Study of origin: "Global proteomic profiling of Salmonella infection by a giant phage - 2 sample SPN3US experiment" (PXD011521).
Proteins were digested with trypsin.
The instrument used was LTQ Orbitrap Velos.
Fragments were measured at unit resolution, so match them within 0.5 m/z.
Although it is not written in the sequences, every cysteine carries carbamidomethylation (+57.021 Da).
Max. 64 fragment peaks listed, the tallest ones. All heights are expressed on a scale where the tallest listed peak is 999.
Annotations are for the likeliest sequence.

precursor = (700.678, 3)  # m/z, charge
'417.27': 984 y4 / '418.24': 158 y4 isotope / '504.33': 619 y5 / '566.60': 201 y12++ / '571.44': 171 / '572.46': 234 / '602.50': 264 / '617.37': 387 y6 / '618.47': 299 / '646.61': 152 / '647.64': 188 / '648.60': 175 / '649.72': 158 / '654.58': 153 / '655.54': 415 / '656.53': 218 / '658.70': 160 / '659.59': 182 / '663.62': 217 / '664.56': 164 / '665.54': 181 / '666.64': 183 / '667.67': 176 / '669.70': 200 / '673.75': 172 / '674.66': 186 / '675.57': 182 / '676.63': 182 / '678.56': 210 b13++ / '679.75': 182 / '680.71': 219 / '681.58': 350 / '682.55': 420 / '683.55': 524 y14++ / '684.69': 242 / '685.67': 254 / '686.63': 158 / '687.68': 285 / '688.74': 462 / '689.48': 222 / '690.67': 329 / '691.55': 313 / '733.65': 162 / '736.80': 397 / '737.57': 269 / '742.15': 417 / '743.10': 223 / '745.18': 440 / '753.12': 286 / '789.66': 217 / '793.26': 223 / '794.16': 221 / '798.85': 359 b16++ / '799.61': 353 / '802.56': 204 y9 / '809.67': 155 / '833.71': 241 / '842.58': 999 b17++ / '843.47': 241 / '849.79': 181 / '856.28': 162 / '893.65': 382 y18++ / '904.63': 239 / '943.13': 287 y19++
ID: NTVSLGYAYTDLGGALSGNAR (confidence 99%)
Molecular formula: C90H142N26O32; Theoretical neutral mass: 2099.0283 Da; Matched intensity: 30%; Measured neutral mass: 2099.012 Da